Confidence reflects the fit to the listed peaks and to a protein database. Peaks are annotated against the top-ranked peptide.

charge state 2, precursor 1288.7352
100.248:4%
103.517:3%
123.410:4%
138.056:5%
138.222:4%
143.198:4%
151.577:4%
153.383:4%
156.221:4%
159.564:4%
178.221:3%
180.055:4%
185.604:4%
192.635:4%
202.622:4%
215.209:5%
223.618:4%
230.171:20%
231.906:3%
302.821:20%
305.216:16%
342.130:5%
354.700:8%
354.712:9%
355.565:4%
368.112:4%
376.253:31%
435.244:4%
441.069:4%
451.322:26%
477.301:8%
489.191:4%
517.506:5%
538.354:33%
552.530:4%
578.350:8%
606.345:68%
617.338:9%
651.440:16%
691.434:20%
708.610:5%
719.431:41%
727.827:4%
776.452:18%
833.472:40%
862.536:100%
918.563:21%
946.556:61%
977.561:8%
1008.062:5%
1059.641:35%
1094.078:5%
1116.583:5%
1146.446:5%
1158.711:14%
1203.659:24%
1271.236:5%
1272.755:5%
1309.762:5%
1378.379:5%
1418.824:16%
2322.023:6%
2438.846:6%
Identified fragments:
* 862.536 = y5
* 606.345 = b3
* 946.556 = b7
* 719.431 = b4
* 833.472 = b6
* 1059.641 = b8
* 538.354 = y2
* 376.253 = b1
* 451.322 = y1
* 1203.659 = y8
* 918.563 = a7
* 691.434 = a4
* 776.452 = b5
* 305.216 = whole tag
* 651.440 = y3
* 1158.711 = b9
* 977.561 = y6
* 578.350 = a3
* 477.301 = b2
* 342.130 = int. PED
* 1272.755 = b10
Possible sequences:
1. (+304.21)-ATEIGGILVNTPEDPNLSK(+304.21) - very high, 99%
Modifications: a TMTpro tag on the N-terminus and a TMTpro tag on K19; Calculated monoisotopic mass: 2575.4354 Da; Explained intensity: 72%; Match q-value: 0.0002; Observed mass: 2575.456 Da

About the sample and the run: Organism(s): Mus musculus. Conditions of this sample: run type: fraction series; material: white adipose tissue; fraction: basic pH reverse phase fraction 34. Enzyme used for proteolysis: trypsin. Data were collected with HCD fragmentation on Q Exactive HF.